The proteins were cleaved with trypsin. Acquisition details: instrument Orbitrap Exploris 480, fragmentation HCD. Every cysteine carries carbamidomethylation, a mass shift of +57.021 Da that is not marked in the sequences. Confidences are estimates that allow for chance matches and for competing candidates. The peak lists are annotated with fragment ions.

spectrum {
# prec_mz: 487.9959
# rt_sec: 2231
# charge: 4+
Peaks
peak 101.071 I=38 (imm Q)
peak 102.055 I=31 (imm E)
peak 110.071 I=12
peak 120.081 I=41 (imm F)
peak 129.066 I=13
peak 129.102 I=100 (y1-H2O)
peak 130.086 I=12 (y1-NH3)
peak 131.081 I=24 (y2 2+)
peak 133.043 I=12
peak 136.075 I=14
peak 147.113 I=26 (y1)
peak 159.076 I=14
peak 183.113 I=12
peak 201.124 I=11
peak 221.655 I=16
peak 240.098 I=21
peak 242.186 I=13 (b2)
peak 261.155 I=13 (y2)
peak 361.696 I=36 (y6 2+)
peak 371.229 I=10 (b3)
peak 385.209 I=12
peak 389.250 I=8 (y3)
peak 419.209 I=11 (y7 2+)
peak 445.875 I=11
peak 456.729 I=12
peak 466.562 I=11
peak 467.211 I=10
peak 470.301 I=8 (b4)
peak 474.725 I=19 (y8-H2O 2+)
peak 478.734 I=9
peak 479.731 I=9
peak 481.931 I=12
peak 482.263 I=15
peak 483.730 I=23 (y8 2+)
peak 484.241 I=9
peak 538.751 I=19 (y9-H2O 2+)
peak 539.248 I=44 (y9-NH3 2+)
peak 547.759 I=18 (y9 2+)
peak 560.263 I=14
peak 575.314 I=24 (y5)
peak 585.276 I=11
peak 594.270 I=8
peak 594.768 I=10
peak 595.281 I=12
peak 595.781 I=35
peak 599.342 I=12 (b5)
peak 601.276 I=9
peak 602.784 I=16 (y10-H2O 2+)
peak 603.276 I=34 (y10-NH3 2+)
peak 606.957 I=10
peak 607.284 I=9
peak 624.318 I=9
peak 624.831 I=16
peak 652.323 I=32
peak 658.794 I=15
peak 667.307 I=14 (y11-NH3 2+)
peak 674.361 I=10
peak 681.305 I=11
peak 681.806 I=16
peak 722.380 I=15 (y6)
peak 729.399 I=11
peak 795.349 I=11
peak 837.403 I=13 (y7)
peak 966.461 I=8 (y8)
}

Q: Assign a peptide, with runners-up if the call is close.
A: LKEVEQQQEDFGEKNK (prob. 99%)

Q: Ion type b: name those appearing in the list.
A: b2, b3, b4 and b5.

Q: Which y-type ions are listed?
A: y1, y2, y3, y5, y6, y7, y8 and y9.

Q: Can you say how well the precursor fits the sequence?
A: A theoretical m/z of 487.9957 puts the error at +0.4 ppm.